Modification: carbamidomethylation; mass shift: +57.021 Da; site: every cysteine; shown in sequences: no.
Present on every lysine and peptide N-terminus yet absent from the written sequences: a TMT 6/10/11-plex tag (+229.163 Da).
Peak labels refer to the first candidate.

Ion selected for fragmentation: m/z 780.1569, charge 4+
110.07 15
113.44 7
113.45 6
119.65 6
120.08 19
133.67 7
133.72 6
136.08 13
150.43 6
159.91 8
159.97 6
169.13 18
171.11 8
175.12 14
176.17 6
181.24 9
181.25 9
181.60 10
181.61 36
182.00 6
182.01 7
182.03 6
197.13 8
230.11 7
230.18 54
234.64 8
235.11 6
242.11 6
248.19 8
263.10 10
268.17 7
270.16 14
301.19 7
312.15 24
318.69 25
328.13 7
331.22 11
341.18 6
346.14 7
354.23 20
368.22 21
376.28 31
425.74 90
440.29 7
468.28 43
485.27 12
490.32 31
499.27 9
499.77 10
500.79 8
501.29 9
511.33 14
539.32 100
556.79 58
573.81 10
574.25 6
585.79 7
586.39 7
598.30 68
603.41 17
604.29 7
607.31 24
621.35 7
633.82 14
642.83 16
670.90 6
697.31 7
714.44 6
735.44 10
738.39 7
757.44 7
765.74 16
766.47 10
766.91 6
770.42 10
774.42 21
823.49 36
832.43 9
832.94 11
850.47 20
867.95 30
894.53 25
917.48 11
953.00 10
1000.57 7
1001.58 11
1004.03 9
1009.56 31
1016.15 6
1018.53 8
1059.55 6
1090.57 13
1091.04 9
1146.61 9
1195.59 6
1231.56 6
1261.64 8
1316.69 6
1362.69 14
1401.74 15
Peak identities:
  110.07 Imm-H
  120.08 Imm-F
  136.08 Imm-Y
  169.13 int(PV-CO)
  171.11 int(AV)
  197.13 int(PV)
  234.64 b(2)++
  235.11 int(DF-CO)
  263.10 int(DF)
  268.17 int(APV)
  270.16 b(3)++
  312.15 int(PVD)
  318.69 b(4)++
  331.22 b(1)
  368.22 b(5)++
  376.28 y(1)
  425.74 b(6)++
  440.29 a(2)
  468.28 b(2)
  490.32 y(2)
  499.27 b(7)++
  499.77 b(7)++ isotope
  511.33 a(3)
  539.32 b(3)
  556.79 b(8)++
  573.81 y(8)++
  574.25 int(PVDFD)
  598.30 b(9)-H2O++
  603.41 y(3)
  607.31 b(9)++
  633.82 b(10)-H2O++
  642.83 b(10)++
  735.44 b(5)
  738.39 y(11)++
  766.47 y(4)
  823.49 y(5)
  832.43 y(13)++
  832.94 y(13)++ isotope
  850.47 b(6)
  867.95 y(14)++
  894.53 y(6)
  917.48 y(15)++
  953.00 y(16)++
  1009.56 y(7)
  1146.61 y(8)
  1195.59 b(9)-H2O
  1261.64 y(9)
  1362.69 y(10)
Putative IDs:
- THAPVDFDTAVASTITS[+27.9949]HDAGYINK (confidence 0.70)
- THAPVDFDTAVASTIT[+27.9949]SHDAGYINK (confidence 0.20)
The site of the modification is ambiguous.
Source protein: Formate acetyltransferase 1 (pflB, P09373) | Organism: Escherichia coli | Precursor neutral mass: 3116.598 Da

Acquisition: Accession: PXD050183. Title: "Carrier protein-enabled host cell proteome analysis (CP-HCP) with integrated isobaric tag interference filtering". Derived from Escherichia coli. Sample details: strain: DH5-alpha; material: cell lysate digest; medium: LB broth. The peptides result from digestion with trypsin. Spectra were acquired by HCD fragmentation; the instrument was Orbitrap Fusion.